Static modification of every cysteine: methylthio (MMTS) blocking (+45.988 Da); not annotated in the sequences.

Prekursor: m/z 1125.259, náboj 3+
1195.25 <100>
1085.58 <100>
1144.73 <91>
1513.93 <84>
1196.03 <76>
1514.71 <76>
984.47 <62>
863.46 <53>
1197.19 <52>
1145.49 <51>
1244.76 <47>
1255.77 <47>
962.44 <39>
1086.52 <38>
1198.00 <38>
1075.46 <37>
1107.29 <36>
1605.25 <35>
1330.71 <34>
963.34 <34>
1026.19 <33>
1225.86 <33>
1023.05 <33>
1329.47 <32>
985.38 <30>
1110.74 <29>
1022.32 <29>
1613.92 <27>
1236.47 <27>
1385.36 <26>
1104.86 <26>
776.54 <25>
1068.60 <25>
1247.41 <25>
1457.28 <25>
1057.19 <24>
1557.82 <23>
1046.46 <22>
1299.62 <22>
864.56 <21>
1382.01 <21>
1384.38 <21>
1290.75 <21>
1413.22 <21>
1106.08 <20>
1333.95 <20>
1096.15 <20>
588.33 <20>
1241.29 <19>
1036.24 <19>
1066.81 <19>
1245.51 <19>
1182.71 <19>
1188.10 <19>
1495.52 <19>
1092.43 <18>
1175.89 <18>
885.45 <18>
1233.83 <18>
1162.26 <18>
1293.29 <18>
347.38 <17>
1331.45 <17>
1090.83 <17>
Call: NIVIATGSEVTPFPGIEVNEETIVSSTGALSLK as its M+1 isotope
Est. probability: 65%
Runners-up: N(deam)IVIATGSEVTPFPGIEVNEETIVSSTGALSLK (10%); NIVIATGSEVTPFPGIEVN(deam)EETIVSSTGALSLK (5%)
Source protein: Dihydrolipoyl dehydrogenase (BEMITA_LOCUS11262, A0A7S5HGS6)
Protein positions: 176-208
Peak identities under the best match:
* 347.38 = y(3) +SLK
* 588.33 = y(6) +GAL
* 776.54 = y(8) +ST
* 962.44 = y(10) +VS
* 1075.46 = y(11) +I
* 1022.32 = y(20)++
* 1096.15 = y(21)++ +F
* 1144.73 = y(22)++ +P
* 1195.25 = y(23)++ +T
* 1244.76 = y(24)++ +V
* 885.45 = b(9)
* 984.47 = b(10) +V
* 1085.58 = b(11) +T
* 1182.71 = b(12) +P
* 1329.47 = b(13) +F
* 1255.77 = b(24)++
* 1299.62 = b(25)++ +S
* 1457.28 = b(29)++
* 1513.93 = b(30)++ +L
* 1613.92 = b(32)++ +SL
* 1068.60 = b(11)-NH3
* 1384.38 = b(27)-H2O++
* 863.46 = y(9) or b(17)++
* 985.38 = b(10) isotope
* 1086.52 = b(11) isotope

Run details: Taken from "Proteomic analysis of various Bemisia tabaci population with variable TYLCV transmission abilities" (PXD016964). Taxonomy: Bemisia tabaci. Recorded for this sample: material: whole adult insects; medium: cotton seedlings. The protein sample was treated with trypsin for digestion. Data acquired on LTQ Orbitrap Velos. Low-resolution MS/MS; allow 0.5 m/z on fragment masses.